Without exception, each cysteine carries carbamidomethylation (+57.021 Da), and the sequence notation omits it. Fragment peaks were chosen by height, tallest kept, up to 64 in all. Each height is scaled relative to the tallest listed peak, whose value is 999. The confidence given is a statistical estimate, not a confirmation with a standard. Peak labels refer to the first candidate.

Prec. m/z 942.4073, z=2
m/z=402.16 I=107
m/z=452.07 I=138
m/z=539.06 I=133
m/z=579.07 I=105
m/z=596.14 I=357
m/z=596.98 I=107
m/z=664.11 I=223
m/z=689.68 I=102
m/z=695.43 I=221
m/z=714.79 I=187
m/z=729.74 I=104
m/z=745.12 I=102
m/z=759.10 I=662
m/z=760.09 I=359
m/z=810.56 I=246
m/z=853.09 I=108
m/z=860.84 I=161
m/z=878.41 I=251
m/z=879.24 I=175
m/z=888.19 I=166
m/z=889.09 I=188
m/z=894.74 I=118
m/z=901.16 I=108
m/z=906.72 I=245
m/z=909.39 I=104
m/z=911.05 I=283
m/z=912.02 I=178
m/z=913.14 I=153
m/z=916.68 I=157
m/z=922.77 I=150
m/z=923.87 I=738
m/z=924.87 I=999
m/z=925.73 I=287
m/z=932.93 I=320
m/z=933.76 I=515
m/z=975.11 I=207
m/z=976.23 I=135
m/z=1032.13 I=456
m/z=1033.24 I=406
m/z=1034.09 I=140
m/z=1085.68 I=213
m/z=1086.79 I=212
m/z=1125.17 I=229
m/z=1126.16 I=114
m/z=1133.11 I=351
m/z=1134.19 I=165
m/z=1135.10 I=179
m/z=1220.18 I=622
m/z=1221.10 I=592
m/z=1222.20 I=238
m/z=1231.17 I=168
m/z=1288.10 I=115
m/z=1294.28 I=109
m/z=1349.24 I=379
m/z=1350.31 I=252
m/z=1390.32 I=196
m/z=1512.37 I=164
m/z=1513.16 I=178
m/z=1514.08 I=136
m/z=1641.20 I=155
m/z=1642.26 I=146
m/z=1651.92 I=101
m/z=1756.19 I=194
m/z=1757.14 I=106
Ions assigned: 452.07: y4, 539.06: y5 +S, 596.14: y6 +G, 759.10: y7 +Y, 888.19: y8 +E, 975.11: y9 +S, 1032.13: y10 +G, 1133.11: y11 +T, 1220.18: y12 +S, 1349.24: y13 +E, 1512.37: y14 +Y, 1641.20: y15 +E, 878.41: y16 2+ +N, 664.11: b5, 1125.17: b10, 1288.10: b11 +Y, 745.12: b14 2+ +GSG, 579.07: y6-NH3, 932.93: precursor-H2O 2+, 596.98: y6 13C, 760.09: y7 13C, 976.23: y9 13C, 1126.16: b10 13C, 1134.19: y11 13C, 1221.10: y12 13C, 1350.31: y13 13C, 1642.26: y15 13C
ID: KNEYESTGSEYGSGYGR, very strong, 99%
Error: +1.6 ppm; Explained intensity: 46%; Backbone bonds with an ion: 14 of 16; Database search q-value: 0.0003; Observed mass: 1882.800 Da

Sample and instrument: Proteins were subjected to digestion with trypsin. Peptides were fragmented with CID. Fragment tolerance: 0.5 m/z.